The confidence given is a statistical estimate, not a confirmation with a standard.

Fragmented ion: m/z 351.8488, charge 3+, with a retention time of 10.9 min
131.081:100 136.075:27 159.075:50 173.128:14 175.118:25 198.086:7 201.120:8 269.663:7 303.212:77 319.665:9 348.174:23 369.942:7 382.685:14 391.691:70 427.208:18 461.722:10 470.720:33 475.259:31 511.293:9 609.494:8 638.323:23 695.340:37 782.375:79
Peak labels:
175.118 y1 +R
303.212 y2 +K
475.259 y4 +GD
638.323 y5 +Y
319.665 y5^2+
695.340 y6 +G
348.174 y6^2+
782.375 y7 +S
391.691 y7^2+
427.208 y8^2+ +A
470.720 y9^2+ +S
201.120 b2 +IS
382.685 y7-18^2+
461.722 y9-18^2+
173.128 a2
131.081 int SA-28
159.075 int SA
136.075 immonium Y
Call: ISASGYGDKR (0.99)
Modifications: none
Molecular formula: C44H72N14O16
Precursor error: -0.5 ppm
Backbone bonds with an ion: 8 of 9
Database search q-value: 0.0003
Measured neutral mass: 1052.525 Da

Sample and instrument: The sample was digested using trypsin. Precursors were fragmented using HCD; instrument: Orbitrap Exploris 480.